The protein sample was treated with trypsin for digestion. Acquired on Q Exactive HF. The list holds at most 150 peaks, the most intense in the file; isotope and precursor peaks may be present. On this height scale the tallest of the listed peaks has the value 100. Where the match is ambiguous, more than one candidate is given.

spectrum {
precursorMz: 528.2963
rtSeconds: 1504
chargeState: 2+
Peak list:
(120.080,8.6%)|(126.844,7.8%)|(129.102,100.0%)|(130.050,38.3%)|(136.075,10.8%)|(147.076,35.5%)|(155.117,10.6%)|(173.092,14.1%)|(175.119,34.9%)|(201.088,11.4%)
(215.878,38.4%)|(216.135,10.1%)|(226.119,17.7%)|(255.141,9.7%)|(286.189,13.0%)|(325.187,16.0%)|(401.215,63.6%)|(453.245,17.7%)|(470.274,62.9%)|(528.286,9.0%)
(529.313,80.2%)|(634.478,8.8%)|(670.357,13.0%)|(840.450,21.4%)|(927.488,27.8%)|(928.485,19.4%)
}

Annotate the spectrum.
y1 +R = 175.119; y4 +PPT = 470.274; y6 +AE = 670.357; y8 +GL = 840.450; y9 +S = 927.488; b2 +KS = 216.135; y4-NH3 = 453.245; b3-H2O = 255.141; y9 isotope = 928.485

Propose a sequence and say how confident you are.
KSGLAEPPTR - almost certain, 99%

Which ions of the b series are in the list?
b2.